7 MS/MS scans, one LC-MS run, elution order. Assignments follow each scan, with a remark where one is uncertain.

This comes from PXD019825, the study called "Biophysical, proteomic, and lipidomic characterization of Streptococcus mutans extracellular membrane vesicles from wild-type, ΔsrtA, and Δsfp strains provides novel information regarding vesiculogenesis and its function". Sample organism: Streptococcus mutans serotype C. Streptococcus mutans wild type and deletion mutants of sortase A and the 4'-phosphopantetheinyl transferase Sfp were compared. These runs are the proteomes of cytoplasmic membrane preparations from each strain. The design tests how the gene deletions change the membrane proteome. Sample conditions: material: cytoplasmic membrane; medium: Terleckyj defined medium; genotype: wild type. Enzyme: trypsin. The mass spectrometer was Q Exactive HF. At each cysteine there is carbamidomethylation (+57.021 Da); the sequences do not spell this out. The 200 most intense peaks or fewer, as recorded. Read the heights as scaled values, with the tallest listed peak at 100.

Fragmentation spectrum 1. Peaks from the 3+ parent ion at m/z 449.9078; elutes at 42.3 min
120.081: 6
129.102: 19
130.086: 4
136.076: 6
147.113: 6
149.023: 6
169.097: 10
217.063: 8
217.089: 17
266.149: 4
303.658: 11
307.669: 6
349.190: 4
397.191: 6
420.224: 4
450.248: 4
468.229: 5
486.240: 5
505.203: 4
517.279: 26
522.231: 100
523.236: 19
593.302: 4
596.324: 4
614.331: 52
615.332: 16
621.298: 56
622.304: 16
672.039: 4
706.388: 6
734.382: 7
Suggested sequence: RSYDVLPPAMAK [confident]
Precursor error: -0.1 ppm
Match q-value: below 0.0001
Protein: 2,3-bisphosphoglycerate-dependent phosphoglycerate mutase (gpmA, P59161)
Organism: Streptococcus mutans
Precursor neutral mass: 1346.702 Da
Stretches of unproven order: R1-D4, M10-A11
Matched peaks: 129.10 (y1-H2O); 130.09 (y1-NH3); 136.08 (immonium Y); 147.11 (y1); 169.10 (internal PA); 266.15 (internal PPA); 307.67 (y6++); 349.19 (y3); 397.19 (internal PPAM); 420.22 (y4); 468.23 (internal PPAMA); 505.20 (b4-NH3); 517.28 (y5); 522.23 (b4); 523.24 (b4 13C); 593.30 (a5); 614.33 (y6); 615.33 (y6 13C); 621.30 (b5); 622.30 (b5 13C); 706.39 (a6); 734.38 (b6)

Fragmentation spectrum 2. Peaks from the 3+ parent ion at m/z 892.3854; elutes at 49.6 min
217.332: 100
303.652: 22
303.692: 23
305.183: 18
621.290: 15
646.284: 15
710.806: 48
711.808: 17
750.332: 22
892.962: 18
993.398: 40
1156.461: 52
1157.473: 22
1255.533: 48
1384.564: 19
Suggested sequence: GAENWMHSHQIEVYNEENSDSAK [fairly confident]
Precursor error: -0.4 ppm
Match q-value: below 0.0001
Protein: Glutamate synthase large subunit (gltB, A0AAX1K0V6)
Organism: Streptococcus mutans
Precursor neutral mass: 2674.134 Da
Stretches of unproven order: G1-I11, N15-E16, N18-D20, S21-K23
Matched peaks: 305.18 (y3); 621.29 (y6); 646.28 (b11++); 710.81 (b12++); 750.33 (y7); 993.40 (y9); 1156.46 (y10); 1157.47 (y10 13C); 1255.53 (y11); 1384.56 (y12)

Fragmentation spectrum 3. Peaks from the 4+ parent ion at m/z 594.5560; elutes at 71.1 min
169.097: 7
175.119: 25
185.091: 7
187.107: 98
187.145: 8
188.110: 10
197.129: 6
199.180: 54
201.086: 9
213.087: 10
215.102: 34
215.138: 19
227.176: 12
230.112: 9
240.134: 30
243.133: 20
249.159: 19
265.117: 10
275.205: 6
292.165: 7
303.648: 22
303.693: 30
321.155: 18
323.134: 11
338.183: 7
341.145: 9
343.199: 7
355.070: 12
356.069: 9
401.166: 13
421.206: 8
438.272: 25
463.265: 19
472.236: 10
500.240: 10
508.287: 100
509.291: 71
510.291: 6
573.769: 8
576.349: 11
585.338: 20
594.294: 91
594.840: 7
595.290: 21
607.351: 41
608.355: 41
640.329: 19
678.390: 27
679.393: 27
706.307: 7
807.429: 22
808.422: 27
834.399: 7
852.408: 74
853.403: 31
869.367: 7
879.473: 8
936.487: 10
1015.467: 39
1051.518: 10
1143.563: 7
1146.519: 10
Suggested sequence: LLETQLEYIEKYPDSDYKK [fairly confident]
Precursor error: +0.2 ppm
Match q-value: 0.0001
Precursor neutral mass: 2374.195 Da
Stretches of unproven order: E3-E10, P13-D14, S15-D16
Matched peaks: 199.18 (a2); 227.18 (b2); 275.21 (y2); 343.20 (internal TQL); 421.21 (internal EKY); 438.27 (y3); 472.24 (internal LETQ); 640.33 (y5); 706.31 (internal PDSDYK); 834.40 (y7-H2O); 852.41 (y7); 1015.47 (y8); 1143.56 (y9)

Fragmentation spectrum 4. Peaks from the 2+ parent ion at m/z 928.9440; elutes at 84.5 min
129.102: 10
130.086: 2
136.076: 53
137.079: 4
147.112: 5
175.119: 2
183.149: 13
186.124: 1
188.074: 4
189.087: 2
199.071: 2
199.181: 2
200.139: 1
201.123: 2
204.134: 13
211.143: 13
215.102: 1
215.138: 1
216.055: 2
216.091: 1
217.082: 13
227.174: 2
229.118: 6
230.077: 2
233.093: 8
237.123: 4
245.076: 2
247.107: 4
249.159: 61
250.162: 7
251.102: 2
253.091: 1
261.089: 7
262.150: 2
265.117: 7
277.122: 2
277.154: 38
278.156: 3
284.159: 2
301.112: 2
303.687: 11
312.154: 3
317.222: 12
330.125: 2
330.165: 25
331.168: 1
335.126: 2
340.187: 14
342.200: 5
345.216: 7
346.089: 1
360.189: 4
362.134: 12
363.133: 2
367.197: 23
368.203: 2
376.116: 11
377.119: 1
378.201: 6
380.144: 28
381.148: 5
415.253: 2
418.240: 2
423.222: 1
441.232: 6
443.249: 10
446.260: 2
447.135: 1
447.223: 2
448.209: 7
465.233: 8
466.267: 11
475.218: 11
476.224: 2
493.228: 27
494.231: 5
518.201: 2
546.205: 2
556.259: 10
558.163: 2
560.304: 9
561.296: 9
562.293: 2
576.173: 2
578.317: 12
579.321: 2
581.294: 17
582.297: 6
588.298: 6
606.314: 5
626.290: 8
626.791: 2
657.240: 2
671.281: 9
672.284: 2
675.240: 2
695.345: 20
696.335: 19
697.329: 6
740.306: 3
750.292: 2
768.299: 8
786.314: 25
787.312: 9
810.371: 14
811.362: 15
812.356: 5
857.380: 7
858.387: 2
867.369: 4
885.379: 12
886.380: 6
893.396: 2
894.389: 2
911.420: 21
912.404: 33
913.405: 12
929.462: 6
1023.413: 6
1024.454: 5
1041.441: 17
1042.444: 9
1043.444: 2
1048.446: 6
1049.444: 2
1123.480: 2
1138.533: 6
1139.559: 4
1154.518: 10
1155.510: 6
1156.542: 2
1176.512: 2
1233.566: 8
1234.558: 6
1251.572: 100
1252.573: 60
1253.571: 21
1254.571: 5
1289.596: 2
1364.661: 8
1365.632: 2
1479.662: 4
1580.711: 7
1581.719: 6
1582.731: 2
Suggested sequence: LYTDLPLETDDDVYGK [confident]
Precursor error: +0.4 ppm
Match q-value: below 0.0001
Protein: DNA polymerase I (polA, A0AAX1K1A8)
Organism: Streptococcus mutans
Precursor neutral mass: 1855.873 Da
Stretches of unproven order: L1-Y2, T9-D11
Matched peaks: 129.10 (y1-H2O); 130.09 (y1-NH3); 136.08 (immonium Y); 137.08 (immonium Y 13C); 147.11 (y1); 183.15 (internal LP-CO); 186.12 (y2-H2O); 189.09 (internal TD-CO); 199.07 (internal TD-H2O); 201.12 (internal DL-CO); 204.13 (y2); 211.14 (internal LP); 215.10 (internal DV); 217.08 (internal TD); 229.12 (internal DL); 237.12 (internal YT-CO); 247.11 (internal YT-H2O); 249.16 (a2); 250.16 (a2 13C); 265.12 (internal YT); 277.15 (b2); 278.16 (b2 13C); 312.15 (internal TDL-H2O); 330.17 (internal TDL); 331.17 (internal TDL 13C); 340.19 (internal PLE); 346.09 (internal DDD); 360.19 (b3-H2O); 362.13 (internal YTD-H2O); 367.20 (y3); 368.20 (y3 13C); 378.20 (b3); 380.14 (internal YTD); 381.15 (internal YTD 13C); 441.23 (internal PLET); 447.14 (internal TDDD); 465.23 (a4); 466.27 (y4); 475.22 (b4-H2O); 476.22 (b4-H2O 13C); 493.23 (b4); 494.23 (b4 13C); 556.26 (internal PLETD); 578.32 (a5); 579.32 (a5 13C); 581.29 (y5); 582.30 (y5 13C); 588.30 (b5-H2O); 606.31 (b5); 626.29 (y11++); 626.79 (y11++ 13C); 894.39 (y8-H2O); 912.40 (y8); 913.41 (y8 13C); 1023.41 (y9-H2O); 1041.44 (y9); 1042.44 (y9 13C); 1043.44 (y9 13C2); 1154.52 (y10); 1233.57 (y11-H2O); 1251.57 (y11); 1252.57 (y11 13C); 1253.57 (y11 13C2); 1254.57 (y11 13C3); 1364.66 (y12); 1479.66 (y13); 1580.71 (y14); 1581.72 (y14 13C); 1582.73 (y14 13C2)

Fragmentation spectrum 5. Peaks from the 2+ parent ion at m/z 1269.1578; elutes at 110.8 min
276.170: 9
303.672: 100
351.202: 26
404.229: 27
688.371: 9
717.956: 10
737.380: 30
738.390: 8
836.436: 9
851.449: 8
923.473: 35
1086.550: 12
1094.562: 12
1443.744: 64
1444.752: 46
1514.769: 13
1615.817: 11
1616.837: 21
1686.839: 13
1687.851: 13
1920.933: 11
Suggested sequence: FKQVNAYATAPLFYSVGDTLFGK [confident]
Precursor error: +0.3 ppm
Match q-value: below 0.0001
Protein: Maltose/maltodextrin ABC transporter, sugar-binding protein MalX (malX, Q8DT28)
Organism: Streptococcus mutans
Precursor neutral mass: 2536.301 Da
Stretches of unproven order: F1-K2, V4-N5, P11-F13, G17-L20, F21-K23
Matched peaks: 276.17 (b2); 351.20 (y3); 404.23 (b3); 688.37 (b6); 737.38 (y7); 738.39 (y7 13C); 836.44 (y8); 851.45 (b7); 923.47 (y9); 1086.55 (y10); 1094.56 (b10); 1443.74 (y13); 1444.75 (y13 13C); 1514.77 (y14); 1615.82 (y15); 1686.84 (y16); 1687.85 (y16 13C); 1920.93 (y18)

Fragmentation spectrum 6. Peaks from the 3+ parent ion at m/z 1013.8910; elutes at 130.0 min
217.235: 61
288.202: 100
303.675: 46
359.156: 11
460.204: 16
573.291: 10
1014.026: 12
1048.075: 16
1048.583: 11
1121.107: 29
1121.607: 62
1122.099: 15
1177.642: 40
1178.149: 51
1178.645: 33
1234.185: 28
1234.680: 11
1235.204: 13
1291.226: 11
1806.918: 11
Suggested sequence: TTQELLIFTNLGNVIYRPIHELADIR [tentative]
Precursor neutral mass: 3038.651 Da
Matched peaks: 288.20 (y2); 359.16 (internal TQE); 460.20 (b4); 573.29 (b5); 1121.11 (y19++); 1121.61 (y19++ 13C); 1122.10 (y19++ 13C2); 1177.64 (y20++); 1178.15 (y20++ 13C); 1178.65 (y20++ 13C2); 1234.19 (y21++); 1234.68 (y21++ 13C)

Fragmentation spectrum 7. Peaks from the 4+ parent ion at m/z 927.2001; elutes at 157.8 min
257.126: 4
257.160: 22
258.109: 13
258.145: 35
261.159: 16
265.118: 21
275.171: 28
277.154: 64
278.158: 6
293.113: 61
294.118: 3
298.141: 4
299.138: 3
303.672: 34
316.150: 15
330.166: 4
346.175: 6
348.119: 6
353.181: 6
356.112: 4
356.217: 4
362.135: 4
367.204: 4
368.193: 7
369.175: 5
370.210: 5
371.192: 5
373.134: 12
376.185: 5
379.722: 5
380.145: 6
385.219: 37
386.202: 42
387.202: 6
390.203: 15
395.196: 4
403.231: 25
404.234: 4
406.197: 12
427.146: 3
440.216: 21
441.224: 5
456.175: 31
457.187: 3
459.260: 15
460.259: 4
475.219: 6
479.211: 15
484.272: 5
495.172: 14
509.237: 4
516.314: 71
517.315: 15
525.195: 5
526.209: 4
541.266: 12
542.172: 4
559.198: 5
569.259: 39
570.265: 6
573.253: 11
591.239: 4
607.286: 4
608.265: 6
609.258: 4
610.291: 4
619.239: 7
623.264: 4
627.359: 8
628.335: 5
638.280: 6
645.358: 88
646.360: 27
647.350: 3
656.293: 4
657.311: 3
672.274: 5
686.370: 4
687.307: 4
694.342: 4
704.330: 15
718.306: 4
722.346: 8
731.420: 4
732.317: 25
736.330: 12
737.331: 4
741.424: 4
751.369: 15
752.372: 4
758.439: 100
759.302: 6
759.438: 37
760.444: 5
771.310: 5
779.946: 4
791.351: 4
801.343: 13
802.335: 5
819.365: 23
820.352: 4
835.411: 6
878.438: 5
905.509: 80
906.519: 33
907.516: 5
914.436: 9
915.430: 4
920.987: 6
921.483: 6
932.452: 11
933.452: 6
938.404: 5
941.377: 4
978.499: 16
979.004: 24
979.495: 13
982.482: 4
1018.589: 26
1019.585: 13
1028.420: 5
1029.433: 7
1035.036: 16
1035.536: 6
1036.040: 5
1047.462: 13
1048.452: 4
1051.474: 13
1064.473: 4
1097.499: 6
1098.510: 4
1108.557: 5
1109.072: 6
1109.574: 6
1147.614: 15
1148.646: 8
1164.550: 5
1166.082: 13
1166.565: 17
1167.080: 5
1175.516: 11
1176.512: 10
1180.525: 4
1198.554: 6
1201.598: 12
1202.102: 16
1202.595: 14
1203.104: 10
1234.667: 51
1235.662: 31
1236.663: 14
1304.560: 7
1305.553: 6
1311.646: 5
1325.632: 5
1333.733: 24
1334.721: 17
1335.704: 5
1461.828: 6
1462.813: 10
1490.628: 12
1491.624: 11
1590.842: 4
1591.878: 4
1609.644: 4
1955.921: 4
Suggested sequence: YIYEYSLDQEADFLDSYEKVSELFLELQQK [confident]
Precursor error: +1.4 ppm
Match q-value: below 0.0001
Protein: Aldehyde-alcohol dehydrogenase (adhE, A0AAX1K2M4)
Organism: Streptococcus mutans
Precursor neutral mass: 3704.771 Da
Stretches of unproven order: Y1-I2, S16-Y17, Q29-K30
Matched peaks: 257.16 (y2-H2O); 258.11 (internal QE); 258.15 (y2-NH3); 261.16 (internal FL); 265.12 (internal YE-CO); 275.17 (y2); 277.15 (b2); 278.16 (b2 13C); 293.11 (internal YE); 294.12 (internal YE 13C); 298.14 (internal SLD-H2O); 316.15 (internal SLD); 330.17 (internal SEL); 353.18 (internal ELQ-H2O); 356.22 (internal LEL); 362.14 (internal EYS-H2O); 370.21 (internal LQQ); 371.19 (internal ELQ); 373.13 (internal DQE); 376.19 (internal DFL); 379.72 (y6++); 380.15 (internal EYS); 385.22 (y3-H2O); 386.20 (y3-NH3); 387.20 (y3-NH3 13C); 390.20 (internal ELF); 403.23 (y3); 404.23 (y3 13C); 406.20 (internal IYE); 440.22 (b3); 456.18 (internal YEY); 479.21 (internal YSLD); 484.27 (internal LELQ); 495.17 (internal DSYE); 516.31 (y4); 517.32 (y4 13C); 541.27 (a4); 569.26 (b4); 570.27 (b4 13C); 628.34 (y5-NH3); 645.36 (y5); 646.36 (y5 13C); 704.33 (a5); 731.42 (y12++); 732.32 (b5); 741.42 (y6-NH3); 758.44 (y6); 759.44 (y6 13C); 760.44 (y6 13C2); 801.34 (b6-H2O); 819.37 (b6); 905.51 (y7); 906.52 (y7 13C); 907.52 (y7 13C2); 914.44 (b7-H2O); 920.99 (y15++); 921.48 (y15++ 13C); 932.45 (b7); 933.45 (b7 13C); 978.50 (y16++); 979.00 (y16++ 13C); 1018.59 (y8); 1019.59 (y8 13C); 1035.04 (y17++); 1035.54 (y17++ 13C); 1036.04 (y17++ 13C2); 1047.46 (b8); 1108.56 (y18++); 1147.61 (y9); 1166.08 (y19++); 1175.52 (b9); 1176.51 (b9 13C); 1201.60 (y20++); 1202.10 (y20++ 13C); 1202.60 (y20++ 13C2); 1203.10 (y20++ 13C3); 1234.67 (y10); 1235.66 (y10 13C); 1236.66 (y10 13C2); 1304.56 (b10); 1305.55 (b10 13C); 1333.73 (y11); 1461.83 (y12); 1490.63 (b12); 1491.62 (b12 13C); 1590.84 (y13)